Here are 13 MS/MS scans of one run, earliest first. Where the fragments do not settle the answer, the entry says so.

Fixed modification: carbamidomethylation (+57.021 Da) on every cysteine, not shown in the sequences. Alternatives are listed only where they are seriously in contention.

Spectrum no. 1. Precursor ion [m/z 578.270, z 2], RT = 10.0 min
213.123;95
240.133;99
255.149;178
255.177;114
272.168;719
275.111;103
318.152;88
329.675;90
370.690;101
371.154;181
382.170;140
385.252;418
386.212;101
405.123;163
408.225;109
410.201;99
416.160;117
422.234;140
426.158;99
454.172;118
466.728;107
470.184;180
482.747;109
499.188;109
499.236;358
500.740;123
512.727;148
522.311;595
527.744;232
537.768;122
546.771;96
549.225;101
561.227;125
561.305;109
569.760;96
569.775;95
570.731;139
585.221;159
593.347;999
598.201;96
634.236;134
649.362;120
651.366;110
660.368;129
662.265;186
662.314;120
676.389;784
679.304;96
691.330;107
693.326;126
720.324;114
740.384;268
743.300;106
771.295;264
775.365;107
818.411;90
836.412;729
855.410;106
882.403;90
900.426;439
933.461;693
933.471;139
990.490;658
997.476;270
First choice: TGPCM(+15.99)AHIPR
Posterior probability: 0.99
Monoisotopic mass: 1154.5325 Da | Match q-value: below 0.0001
Assignments: 255.149 -> y2-NH3, 272.168 -> y2, 370.690 -> y6(2+), 385.252 -> y3, 405.123 -> int. PCM(+15.99), 416.160 -> b4, 499.236 -> y8(2+), 522.311 -> y4, 527.744 -> y9(2+), 569.760 -> precursor-NH3(2+), 593.347 -> y5, 634.236 -> b6, 676.389 -> y6-CH4SO, 740.384 -> y6, 771.295 -> b7, 836.412 -> y7-CH4SO, 900.426 -> y7, 933.471 -> y8-CH4SO, 990.490 -> y9-CH4SO, 997.476 -> y8

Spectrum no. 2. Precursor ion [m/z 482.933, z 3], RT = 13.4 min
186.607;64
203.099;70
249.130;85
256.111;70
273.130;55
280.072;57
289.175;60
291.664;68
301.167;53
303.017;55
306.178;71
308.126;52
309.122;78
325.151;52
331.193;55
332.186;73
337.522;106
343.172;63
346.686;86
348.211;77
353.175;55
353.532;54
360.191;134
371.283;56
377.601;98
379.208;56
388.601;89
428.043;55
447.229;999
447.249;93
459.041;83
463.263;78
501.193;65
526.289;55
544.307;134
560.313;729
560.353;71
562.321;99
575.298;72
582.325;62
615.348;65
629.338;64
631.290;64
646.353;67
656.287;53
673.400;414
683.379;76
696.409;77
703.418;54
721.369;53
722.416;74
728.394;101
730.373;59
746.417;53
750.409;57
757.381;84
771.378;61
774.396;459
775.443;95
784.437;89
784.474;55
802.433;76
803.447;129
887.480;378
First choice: KKDATTELISANR
Posterior probability: 0.90
Monoisotopic mass: 1445.7838 Da | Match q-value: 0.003
Assignments: 343.172 -> y3-NH3, 447.229 -> y4, 544.307 -> b5, 560.313 -> y5, 673.400 -> y6, 774.396 -> b7, 802.433 -> y7, 887.480 -> b8

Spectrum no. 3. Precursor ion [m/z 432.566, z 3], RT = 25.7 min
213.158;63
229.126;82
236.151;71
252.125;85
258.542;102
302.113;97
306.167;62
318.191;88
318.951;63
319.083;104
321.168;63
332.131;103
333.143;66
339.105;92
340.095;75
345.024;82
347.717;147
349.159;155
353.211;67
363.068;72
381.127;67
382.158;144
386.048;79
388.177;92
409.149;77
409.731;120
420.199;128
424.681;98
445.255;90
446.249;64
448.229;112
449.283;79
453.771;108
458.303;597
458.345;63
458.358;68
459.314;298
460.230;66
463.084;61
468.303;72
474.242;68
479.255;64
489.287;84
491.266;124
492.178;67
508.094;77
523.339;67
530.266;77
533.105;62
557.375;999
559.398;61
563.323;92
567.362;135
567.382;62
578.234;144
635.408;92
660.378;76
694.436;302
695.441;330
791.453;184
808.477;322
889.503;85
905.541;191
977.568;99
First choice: TSMAPNHVVLAR
Posterior probability: 0.90
Monoisotopic mass: 1294.6816 Da | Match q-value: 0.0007
Assignments: 229.126 -> y2-NH3, 302.113 -> b3-H2O, 347.717 -> y6(2+), 349.159 -> int. PNH, 420.199 -> int. APNH, 448.229 -> int. PNHV, 449.283 -> int. HVVL, 458.303 -> y4, 460.230 -> b9-H2O(2+), 557.375 -> y5, 660.378 -> int. PNHVVL, 694.436 -> y6, 791.453 -> y7-NH3, 808.477 -> y7, 905.541 -> y8

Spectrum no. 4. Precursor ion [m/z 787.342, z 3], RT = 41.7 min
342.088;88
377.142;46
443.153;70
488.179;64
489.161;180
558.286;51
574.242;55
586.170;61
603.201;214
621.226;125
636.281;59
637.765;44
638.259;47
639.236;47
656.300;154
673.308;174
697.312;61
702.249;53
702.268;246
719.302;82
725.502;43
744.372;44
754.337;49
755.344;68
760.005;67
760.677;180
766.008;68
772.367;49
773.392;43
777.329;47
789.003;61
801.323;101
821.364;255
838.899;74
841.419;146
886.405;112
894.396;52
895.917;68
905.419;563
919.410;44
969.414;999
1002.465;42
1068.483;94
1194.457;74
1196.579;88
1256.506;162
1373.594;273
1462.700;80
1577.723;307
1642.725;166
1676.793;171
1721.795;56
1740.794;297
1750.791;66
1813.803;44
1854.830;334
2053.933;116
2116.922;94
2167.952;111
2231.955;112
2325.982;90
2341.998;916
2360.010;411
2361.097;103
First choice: QDDFNVDENTKVSVDMMNMK
Posterior probability: 0.90
Monoisotopic mass: 2359.0130 Da | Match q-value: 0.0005
Assignments: 342.088 -> b3-NH3, 377.142 -> int. DFN, 488.179 -> b4-H2O, 489.161 -> b4-NH3, 603.201 -> b5-NH3, 702.268 -> b6-NH3, 719.302 -> b6, 755.344 -> y13-NH3(2+), 821.364 -> y14(2+), 1740.794 -> y15, 1854.830 -> y16, 2116.922 -> y18, 2231.955 -> y19, 2360.010 -> precursor

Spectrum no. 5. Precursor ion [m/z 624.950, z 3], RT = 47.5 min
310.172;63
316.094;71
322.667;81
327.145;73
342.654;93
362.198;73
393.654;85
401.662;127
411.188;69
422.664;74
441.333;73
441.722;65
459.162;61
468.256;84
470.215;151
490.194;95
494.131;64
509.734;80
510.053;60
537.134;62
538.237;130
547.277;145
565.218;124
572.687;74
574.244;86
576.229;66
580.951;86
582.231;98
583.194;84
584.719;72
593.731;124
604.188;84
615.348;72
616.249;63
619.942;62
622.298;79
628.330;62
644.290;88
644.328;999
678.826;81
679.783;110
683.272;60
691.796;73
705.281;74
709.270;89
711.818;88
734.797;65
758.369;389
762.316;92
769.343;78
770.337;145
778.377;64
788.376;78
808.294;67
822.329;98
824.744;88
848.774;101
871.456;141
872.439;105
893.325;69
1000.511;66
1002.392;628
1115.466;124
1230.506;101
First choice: ASCSHTTQELNPWWR
Posterior probability: 0.90
Monoisotopic mass: 1871.8373 Da | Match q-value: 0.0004
Assignments: 322.667 -> y4(2+), 470.215 -> int. PWW, 547.277 -> y3, 644.328 -> y4, 758.369 -> y5, 871.456 -> y6, 1002.392 -> b9, 1115.466 -> b10

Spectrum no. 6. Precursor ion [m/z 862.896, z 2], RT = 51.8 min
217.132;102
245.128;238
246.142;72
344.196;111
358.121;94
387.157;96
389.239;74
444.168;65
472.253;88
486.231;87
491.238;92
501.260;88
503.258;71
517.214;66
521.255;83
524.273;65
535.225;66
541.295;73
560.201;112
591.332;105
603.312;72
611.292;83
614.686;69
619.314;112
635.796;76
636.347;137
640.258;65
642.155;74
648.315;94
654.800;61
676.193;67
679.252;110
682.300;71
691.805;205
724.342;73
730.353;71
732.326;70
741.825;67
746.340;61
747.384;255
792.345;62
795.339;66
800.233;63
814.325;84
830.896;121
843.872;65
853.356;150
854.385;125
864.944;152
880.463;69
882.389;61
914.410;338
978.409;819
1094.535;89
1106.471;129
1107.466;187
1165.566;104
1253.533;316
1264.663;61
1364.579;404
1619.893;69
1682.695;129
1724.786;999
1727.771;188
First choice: MIVQFQPQM(+15.99)DGCVR
Posterior probability: 0.90
Monoisotopic mass: 1723.7844 Da | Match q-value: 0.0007
Assignments: 245.128 -> b2, 344.196 -> b3, 472.253 -> b4, 491.238 -> y4, 503.258 -> int. VQFQ, 682.300 -> y11-H2O(2+), 730.353 -> b6-NH3, 732.326 -> y12-NH3(2+), 747.384 -> b6, 830.896 -> precursor-CH4SO(2+), 854.385 -> precursor-NH3(2+), 914.410 -> y8-CH4SO, 978.409 -> y8, 1106.471 -> y9, 1253.533 -> y10, 1364.579 -> y11-NH3, 1724.786 -> precursor

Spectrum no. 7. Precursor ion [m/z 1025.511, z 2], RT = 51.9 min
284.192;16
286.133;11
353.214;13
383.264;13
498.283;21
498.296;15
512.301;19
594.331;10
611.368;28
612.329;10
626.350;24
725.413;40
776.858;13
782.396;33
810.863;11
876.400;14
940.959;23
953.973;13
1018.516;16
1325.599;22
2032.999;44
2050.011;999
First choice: VAIVDINPCASQPCQLHK
Posterior probability: 0.90
Monoisotopic mass: 2049.0136 Da | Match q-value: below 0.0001
Assignments: 284.192 -> b3, 383.264 -> b4, 498.296 -> b5, 611.368 -> b6, 725.413 -> b7, 776.858 -> y13(2+), 782.396 -> y6, 1325.599 -> y11, 2050.011 -> precursor

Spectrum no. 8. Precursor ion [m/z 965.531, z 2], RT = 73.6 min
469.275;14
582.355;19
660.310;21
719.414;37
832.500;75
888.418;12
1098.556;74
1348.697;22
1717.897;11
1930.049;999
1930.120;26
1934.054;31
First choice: VLQQIHLPIVEPDICR
Posterior probability: 0.90
Monoisotopic mass: 1929.0506 Da | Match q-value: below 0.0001
Assignments: 469.275 -> b4, 582.355 -> b5, 660.310 -> y5, 719.414 -> b6, 832.500 -> b7, 888.418 -> y7, 1098.556 -> y9, 1348.697 -> y11, 1717.897 -> y14, 1930.049 -> precursor

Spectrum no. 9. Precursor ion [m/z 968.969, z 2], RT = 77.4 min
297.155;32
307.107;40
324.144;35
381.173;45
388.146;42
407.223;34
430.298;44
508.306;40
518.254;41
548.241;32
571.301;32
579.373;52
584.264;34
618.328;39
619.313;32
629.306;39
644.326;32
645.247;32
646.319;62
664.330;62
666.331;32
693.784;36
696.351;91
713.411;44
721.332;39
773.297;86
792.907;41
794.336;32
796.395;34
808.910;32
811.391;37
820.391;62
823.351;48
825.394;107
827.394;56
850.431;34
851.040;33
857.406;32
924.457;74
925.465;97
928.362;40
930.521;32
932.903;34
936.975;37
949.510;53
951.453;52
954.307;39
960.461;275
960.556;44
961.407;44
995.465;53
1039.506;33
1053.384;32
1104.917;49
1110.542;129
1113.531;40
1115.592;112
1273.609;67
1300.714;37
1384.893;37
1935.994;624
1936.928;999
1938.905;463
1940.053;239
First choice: YGTLTQYWVETDYIGK
Posterior probability: 0.90
Monoisotopic mass: 1935.9254 Da | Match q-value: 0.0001
Assignments: 518.254 -> b5-H2O, 646.319 -> b6-H2O, 664.330 -> b6, 696.351 -> y6, 825.394 -> y7, 827.394 -> b7, 850.431 -> y14-NH3(2+), 924.457 -> y8, 960.461 -> precursor-NH3(2+), 995.465 -> b8-H2O, 1110.542 -> y9, 1273.609 -> y10, 1936.928 -> precursor

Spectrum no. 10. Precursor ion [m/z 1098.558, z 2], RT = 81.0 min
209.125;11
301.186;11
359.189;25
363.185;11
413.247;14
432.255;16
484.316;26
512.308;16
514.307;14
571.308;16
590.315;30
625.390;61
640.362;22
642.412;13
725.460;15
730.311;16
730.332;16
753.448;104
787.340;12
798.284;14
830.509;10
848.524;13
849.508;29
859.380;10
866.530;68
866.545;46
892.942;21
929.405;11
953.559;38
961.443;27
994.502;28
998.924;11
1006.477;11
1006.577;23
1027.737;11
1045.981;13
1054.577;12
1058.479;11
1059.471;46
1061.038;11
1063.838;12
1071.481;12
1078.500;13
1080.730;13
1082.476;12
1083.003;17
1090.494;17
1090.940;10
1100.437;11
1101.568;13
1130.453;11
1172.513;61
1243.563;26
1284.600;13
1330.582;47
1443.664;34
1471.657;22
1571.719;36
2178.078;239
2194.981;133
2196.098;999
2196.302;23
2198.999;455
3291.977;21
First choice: KYNSM(+15.99)ENNVFSLQLHISR
Posterior probability: 0.45
Other possibilities: KYNSM(+15.99)ENNVFLSQLHISR, probability 0.15; something unlisted, probability 0.40
Two adjacent residues could be the other way round.
Assignments for the first candidate: 512.308 -> y4, 625.390 -> y5, 753.448 -> y6, 848.524 -> y7-H2O, 849.508 -> y7-NH3, 866.530 -> y7, 953.559 -> y8, 1243.563 -> b10, 1330.582 -> b11, 1443.664 -> b12, 1571.719 -> b13, 2196.098 -> precursor

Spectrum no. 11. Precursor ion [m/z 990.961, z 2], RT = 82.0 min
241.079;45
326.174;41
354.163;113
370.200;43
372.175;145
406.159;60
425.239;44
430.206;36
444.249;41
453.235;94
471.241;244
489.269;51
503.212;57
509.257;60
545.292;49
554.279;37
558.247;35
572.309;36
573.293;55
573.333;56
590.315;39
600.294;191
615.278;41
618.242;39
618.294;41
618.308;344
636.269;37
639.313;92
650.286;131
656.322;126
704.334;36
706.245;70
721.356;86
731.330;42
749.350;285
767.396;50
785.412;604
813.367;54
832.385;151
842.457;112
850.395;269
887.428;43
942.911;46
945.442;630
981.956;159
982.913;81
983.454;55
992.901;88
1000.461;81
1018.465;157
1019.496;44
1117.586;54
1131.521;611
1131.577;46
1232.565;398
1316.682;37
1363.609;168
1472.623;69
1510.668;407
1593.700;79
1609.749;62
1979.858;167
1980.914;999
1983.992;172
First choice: EELVFMTWCPDNAQIK
Posterior probability: 0.99
Monoisotopic mass: 1979.9121 Da | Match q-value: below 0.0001
Assignments: 241.079 -> b2-H2O, 354.163 -> b3-H2O, 372.175 -> b3, 453.235 -> b4-H2O, 471.241 -> b4, 489.269 -> int. ELVF, 573.333 -> y5, 590.315 -> a5, 600.294 -> b5-H2O, 618.308 -> b5, 721.356 -> a6, 749.350 -> b6, 767.396 -> y7-H2O, 785.412 -> y7, 832.385 -> b7-H2O, 850.395 -> b7, 945.442 -> y8, 981.956 -> precursor-H2O(2+), 1018.465 -> b8-H2O, 1131.521 -> y9, 1232.565 -> y10, 1363.609 -> y11, 1510.668 -> y12, 1609.749 -> y13, 1980.914 -> precursor

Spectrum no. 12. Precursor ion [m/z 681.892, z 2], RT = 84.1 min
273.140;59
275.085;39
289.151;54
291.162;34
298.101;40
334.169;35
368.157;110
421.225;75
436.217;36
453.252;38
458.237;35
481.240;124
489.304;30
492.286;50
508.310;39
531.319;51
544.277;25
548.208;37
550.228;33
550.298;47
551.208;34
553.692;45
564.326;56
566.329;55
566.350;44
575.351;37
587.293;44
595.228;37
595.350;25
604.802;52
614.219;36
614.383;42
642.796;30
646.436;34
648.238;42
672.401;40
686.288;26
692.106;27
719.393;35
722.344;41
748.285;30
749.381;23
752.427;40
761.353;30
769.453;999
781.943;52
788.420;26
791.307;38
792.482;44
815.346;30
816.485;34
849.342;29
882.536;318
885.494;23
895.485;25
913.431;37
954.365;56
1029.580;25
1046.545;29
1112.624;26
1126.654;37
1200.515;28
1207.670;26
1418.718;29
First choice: YGFLLPPSLISR
Posterior probability: 0.90
Monoisotopic mass: 1361.7707 Da | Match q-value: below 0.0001
Assignments: 368.157 -> b3, 481.240 -> b4, 489.304 -> y9-H2O(2+), 508.310 -> int. PPSLI, 575.351 -> y5, 672.401 -> y6, 752.427 -> y7-NH3, 769.453 -> y7, 788.420 -> b7, 882.536 -> y8

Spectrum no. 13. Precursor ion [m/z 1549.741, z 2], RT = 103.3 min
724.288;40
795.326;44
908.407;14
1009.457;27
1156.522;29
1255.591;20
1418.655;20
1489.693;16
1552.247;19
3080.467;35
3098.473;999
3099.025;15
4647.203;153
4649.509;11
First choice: ESISDLSNTYTTALLAYVFTLAGDM(+15.99)ETR
Posterior probability: 0.90
Monoisotopic mass: 3097.4802 Da | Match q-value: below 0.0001
Assignments: 724.288 -> y6, 795.326 -> y7, 908.407 -> y8, 1009.457 -> y9, 1156.522 -> y10, 1255.591 -> y11, 1418.655 -> y12, 1489.693 -> y13, 3098.473 -> precursor

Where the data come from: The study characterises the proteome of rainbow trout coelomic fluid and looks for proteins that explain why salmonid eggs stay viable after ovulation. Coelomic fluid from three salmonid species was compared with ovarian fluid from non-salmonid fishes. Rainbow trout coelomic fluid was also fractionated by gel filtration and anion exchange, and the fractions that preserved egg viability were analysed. Proteins were cut into peptides with trypsin. Source instrument: timsTOF Pro.